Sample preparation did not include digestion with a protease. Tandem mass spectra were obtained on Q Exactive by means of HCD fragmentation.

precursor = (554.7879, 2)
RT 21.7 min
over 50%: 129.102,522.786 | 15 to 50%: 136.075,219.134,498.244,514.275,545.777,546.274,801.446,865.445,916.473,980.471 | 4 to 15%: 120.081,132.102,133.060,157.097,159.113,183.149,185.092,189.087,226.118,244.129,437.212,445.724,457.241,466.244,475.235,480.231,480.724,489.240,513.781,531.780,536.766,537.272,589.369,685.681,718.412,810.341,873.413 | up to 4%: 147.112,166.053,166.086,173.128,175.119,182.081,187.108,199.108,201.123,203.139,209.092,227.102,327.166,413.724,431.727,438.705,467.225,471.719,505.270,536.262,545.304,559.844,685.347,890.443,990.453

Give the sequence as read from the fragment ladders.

Precursor m/z 554.7879 at 2+ works out to 1107.561 Da neutral mass.

y-ion ladder, read starting at the C-terminus, from H2O plus a proton (19.018):
y1 132.102: +113.084 = L/I
y2 219.134: +87.032 = S
y 589.369: +370.235 = a stretch of undetermined residues
y 718.412: +129.043 = E
y 865.445: +147.033 = M(+15.99)
y 980.471: +115.026 = D
Subtracting the last y ion from MH+: 128.10 = K

b series, N-terminal residue first, counted from a proton (1.007):
b2 244.129: +243.122 = tentatively D + K, or R + S, order unknown
b 890.443: +646.314 = a stretch of undetermined residues
The whole peptide (MH+ - H2O) lies 200.11 above the last b ion, matching tentatively L/I + S, or T + V, order unknown

Together the steps give KDM[Oxidation]E<370.235>SL, with each open stretch written as its mass. Mass does not tell L from I, so L stands for either.

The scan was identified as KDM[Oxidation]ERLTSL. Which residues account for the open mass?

370.235 = RLT (calculated 370.233)
Total: 1107.559 Da calculated, 1107.561 Da from the precursor.

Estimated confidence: 99%
Peak assignments:
132.10,y1
201.12,y2-H2O
219.13,y2
226.12,b2-H2O
227.10,b2-NH3
244.13,b2
327.17,b3-CH4SO
437.21,b7-NH3 2+
445.72,b7 2+
480.23,b8-H2O 2+
480.72,b8-NH3 2+
489.24,b8 2+
522.79,precursor-CH4SO 2+
545.78,precursor-H2O 2+
546.27,precursor-NH3 2+
589.37,y5
718.41,y6
801.45,y7-CH4SO
865.45,y7
873.41,b7-NH3
890.44,b7
916.47,y8-CH4SO
980.47,y8